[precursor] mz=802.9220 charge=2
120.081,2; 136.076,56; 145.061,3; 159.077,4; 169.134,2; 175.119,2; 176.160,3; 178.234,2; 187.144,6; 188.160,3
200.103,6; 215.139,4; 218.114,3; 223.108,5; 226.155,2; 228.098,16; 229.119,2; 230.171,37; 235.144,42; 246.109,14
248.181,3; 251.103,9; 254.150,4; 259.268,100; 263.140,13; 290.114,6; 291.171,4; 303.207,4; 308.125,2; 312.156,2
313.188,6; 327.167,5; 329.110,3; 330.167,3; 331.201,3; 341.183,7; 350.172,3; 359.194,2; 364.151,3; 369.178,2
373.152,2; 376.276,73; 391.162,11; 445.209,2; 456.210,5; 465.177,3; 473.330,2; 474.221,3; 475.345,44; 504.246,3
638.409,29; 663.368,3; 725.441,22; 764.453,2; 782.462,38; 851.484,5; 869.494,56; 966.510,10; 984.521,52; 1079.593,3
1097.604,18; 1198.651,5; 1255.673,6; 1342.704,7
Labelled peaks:
mz,ion
376.276,y1+ +K[+229.1629]
475.345,y2+ +V
638.409,y3+ +Y
725.441,y4+ +S
782.462,y5+ +G
869.494,y6+ +S
984.521,y7+ +D
1097.604,y8+ +L
1198.651,y9+ +T
1255.673,y10+ +G
1342.704,y11+ +S
263.140,b2+ +VY
350.172,b3+ +S
764.453,y5-H2O+
851.484,y6-H2O+
966.510,y7-H2O+
1079.593,y8-H2O+
235.144,a2+
145.061,internal SG
159.077,internal GT
187.144,internal TL-CO
215.139,internal TL
223.108,internal YS-CO
228.098,internal SGT-H2O
229.119,internal LD
246.109,internal SGT
251.103,internal YS
290.114,internal YSG-H2O
308.125,internal YSG
312.156,internal TLD-H2O
330.167,internal TLD
359.194,internal SGTL
136.076,Y immonium
230.171,whole tag
Candidates:
1) VYSGTLDSGSYVK[+229.1629] (99%)
Mods: a TMT 6/10/11-plex tag on K13
Molecular formula: C69[13C]4H114N15[15N]O24
Calculated mass: 1603.8296 Da
Precursor mass error: -0.1 ppm
Backbone bonds with an ion: 11 of 12
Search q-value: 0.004
Source protein: Elongation factor G (fusA, P80868)
Protein's organism: Bacillus subtilis
Order taken from the database: V1-Y2

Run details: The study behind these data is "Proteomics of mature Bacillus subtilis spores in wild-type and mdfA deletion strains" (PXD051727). The sample was obtained from Bacillus subtilis PY79. Recorded for this sample: strain: PY79; material: mature spores; extract: high pH reversed-phase peptide fraction; fraction: 2. The digesting enzyme was trypsin. Instrument | Orbitrap Fusion.